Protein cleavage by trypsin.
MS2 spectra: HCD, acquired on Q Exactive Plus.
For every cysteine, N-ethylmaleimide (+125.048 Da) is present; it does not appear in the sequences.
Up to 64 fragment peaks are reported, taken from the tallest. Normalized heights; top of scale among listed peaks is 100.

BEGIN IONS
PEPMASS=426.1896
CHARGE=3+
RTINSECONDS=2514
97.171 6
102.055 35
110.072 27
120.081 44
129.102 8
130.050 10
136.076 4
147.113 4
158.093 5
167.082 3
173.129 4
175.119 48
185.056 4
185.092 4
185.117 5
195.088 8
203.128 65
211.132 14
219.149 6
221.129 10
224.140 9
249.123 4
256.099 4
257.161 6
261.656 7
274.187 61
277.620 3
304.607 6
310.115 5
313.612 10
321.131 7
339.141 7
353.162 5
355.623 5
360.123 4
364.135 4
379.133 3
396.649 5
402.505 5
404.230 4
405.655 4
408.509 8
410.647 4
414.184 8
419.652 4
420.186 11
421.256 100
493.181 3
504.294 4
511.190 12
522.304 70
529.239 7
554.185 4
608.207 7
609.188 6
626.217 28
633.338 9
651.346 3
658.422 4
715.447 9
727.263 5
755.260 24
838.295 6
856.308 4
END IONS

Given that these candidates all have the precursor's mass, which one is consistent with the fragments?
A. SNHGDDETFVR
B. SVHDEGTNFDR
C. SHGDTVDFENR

A (SNHGDDETFVR).

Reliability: near certain, 99%
Peak identities: 102.055 imm. E; 110.072 imm. H; 120.081 imm. F; 158.093 y(1)-NH3; 175.119 y(1); 185.056 b(2)-NH3; 195.088 int(HG); 211.132 y(3)++; 221.129 int(TF-CO); 249.123 int(TF); 256.099 b(5)++; 257.161 y(2)-NH3; 261.656 y(4)++; 274.187 y(2); 304.607 b(6)-H2O++; 310.115 int(HGD); 313.612 b(6)++; 321.131 b(3)-H2O; 339.141 b(3); 379.133 b(4)-NH3; 404.230 y(3)-NH3; 419.652 b(8)-H2O++; 420.186 p-H2O+++; 421.256 y(3); 493.181 b(5)-H2O; 504.294 y(4)-H2O; 511.190 b(5); 522.304 y(4); 529.239 y(9)-H2O++; 608.207 b(6)-H2O; 609.188 b(6)-NH3; 626.217 b(6); 633.338 y(5)-H2O; 651.346 y(5); 727.263 a(7); 755.260 b(7); 838.295 b(8)-H2O; 856.308 b(8)